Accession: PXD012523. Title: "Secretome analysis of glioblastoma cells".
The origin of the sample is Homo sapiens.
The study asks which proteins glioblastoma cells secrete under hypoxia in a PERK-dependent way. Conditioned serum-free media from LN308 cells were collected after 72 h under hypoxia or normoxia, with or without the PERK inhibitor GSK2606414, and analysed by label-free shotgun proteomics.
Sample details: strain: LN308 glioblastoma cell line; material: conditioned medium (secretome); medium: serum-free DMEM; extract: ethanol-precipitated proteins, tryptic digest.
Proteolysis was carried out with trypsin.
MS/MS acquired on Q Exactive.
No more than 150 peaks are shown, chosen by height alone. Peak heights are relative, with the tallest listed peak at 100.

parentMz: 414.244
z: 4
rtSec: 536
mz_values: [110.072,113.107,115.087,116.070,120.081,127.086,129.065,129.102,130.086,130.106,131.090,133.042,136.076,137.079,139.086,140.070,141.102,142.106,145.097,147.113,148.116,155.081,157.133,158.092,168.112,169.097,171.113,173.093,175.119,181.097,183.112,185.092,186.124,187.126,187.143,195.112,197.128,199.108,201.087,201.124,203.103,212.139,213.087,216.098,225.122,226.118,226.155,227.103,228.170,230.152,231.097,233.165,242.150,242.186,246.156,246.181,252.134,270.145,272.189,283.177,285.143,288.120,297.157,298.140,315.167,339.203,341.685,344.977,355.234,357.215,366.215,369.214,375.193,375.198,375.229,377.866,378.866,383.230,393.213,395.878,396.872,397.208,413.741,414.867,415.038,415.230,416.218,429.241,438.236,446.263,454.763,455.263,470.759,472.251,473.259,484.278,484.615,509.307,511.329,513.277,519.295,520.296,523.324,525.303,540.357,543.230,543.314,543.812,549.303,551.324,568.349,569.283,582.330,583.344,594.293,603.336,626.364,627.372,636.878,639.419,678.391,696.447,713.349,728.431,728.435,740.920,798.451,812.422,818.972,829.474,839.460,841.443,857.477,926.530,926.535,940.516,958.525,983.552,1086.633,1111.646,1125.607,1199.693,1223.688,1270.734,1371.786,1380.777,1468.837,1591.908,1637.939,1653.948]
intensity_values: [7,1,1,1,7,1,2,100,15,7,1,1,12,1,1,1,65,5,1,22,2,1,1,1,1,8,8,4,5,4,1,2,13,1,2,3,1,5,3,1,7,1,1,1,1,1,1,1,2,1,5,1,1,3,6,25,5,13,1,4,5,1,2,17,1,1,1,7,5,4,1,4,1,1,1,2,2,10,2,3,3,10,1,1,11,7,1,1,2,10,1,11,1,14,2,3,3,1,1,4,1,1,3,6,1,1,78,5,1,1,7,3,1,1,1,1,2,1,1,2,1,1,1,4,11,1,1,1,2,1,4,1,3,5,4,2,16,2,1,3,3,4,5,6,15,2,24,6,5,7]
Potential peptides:
#1 [Carbamidomethyl]-KPTAIKTEGKPAEVK [0.80]
#2 K[Carbamidomethyl]PTAIKTEGKPAEVK [0.10]
Protein match: Microtubule-associated protein 4 (MAP4, P27816)
Protein's organism: Homo sapiens
Observed mass: 1652.947 Da
Explained peaks (best match): {"147.11": "y1", "246.18": "y2", "375.23": "y3", "446.26": "y4", "543.31": "y5", "728.43": "y7", "857.48": "y8", "429.24": "y8(2+)", "958.53": "y9", "1199.69": "y11", "1270.73": "y12", "1371.79": "y13", "1468.84": "y14", "186.12": "b1", "283.18": "b2", "455.26": "b4", "568.35": "b5", "696.45": "b6", "926.53": "b8", "983.55": "b9", "1111.65": "b10", "129.10": "y1-18", "130.09": "y1-17", "228.17": "y2-18", "357.22": "y3-18", "525.30": "y5-18", "839.46": "y8-18", "940.52": "y9-18", "470.76": "y9-18(2+)", "366.22": "b3-18", "438.24": "b4-17", "551.32": "b5-17", "454.76": "b8-18(2+)", "1653.95": "precursor", "252.13": "int(PTA-18)", "270.15": "int(PTA)", "288.12": "int(TEG)", "297.16": "int(EGK-18)", "298.14": "int(PAE)", "315.17": "int(EGK)", "383.23": "int(PTAI)", "397.21": "int(PAEV)", "416.22": "int(KTEG)", "130.11": "y1-18 isotope", "131.09": "y1-17 isotope", "148.12": "y1 isotope", "187.13": "b1 isotope"}